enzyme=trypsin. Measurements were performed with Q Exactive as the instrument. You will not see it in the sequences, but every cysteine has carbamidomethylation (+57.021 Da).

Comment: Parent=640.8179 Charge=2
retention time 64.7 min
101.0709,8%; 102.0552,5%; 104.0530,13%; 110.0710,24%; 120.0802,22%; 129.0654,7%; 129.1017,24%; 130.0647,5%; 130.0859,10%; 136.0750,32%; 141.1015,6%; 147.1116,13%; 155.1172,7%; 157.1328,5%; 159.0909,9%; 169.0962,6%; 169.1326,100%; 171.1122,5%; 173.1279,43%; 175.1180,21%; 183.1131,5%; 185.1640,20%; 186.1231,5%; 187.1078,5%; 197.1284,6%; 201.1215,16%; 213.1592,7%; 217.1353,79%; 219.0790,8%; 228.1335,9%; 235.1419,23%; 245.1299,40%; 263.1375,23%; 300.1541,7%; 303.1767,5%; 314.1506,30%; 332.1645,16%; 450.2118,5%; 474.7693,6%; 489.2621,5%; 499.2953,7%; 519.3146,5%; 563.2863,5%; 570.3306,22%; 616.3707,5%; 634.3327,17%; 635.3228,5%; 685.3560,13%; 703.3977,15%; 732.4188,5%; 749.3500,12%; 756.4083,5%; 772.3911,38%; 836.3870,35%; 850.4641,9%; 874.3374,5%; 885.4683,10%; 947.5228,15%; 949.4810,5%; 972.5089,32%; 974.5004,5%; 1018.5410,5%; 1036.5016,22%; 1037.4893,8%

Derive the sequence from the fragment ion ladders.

Precursor (2+) at m/z 640.8179: neutral mass 1279.621 Da.

y fragments, read from the C-terminus, starting with one water and one proton (19.018):
y1 175.1180: +156.1002 = R
y2 303.1767: +128.0587 = Q
y3 450.2118: +147.0351 = M(+15.99)
y4 563.2863: +113.0745 = L/I
y5 634.3327: +71.0464 = A
y6 749.3500: +115.0173 = D
y7 836.3870: +87.0370 = S
y8 949.4810: +113.0940 = L/I
y9 1036.5016: +87.0206 = S
End of the y ladder to MH+: 244.13 = a gap consistent with F + P, or L/I + M

Here is the b series, read from the N-terminus and starting from a proton (1.007):
b2 245.1299: +244.1226 = a gap consistent with F + P, or L/I + M
b3 332.1645: +87.0346 = S

Reading, N- to C-terminus: (244.1226 Da)SLSDALM(+15.99)QR (unresolved stretches are given as masses). L = Leu or Ile.

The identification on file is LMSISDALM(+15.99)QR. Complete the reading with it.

LM accounts for the 244.1226 gap (calc. 244.125).
The whole peptide comes to 1279.626 Da, against 1279.621 measured.

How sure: 99%
Peak labels:
  101.0709 immonium Q
  104.0530 immonium M
  175.1180 y1
  217.1353 a2
  245.1299 b2
  300.1541 int DAL
  303.1767 y2
  314.1506 b3-H2O
  332.1645 b3
  450.2118 y3
  499.2953 y4-CH4SO
  563.2863 y4
  570.3306 y5-CH4SO
  634.3327 y5
  685.3560 y6-CH4SO
  749.3500 y6
  772.3911 y7-CH4SO
  836.3870 y7
  885.4683 y8-CH4SO
  949.4810 y8
  972.5089 y9-CH4SO
  1036.5016 y9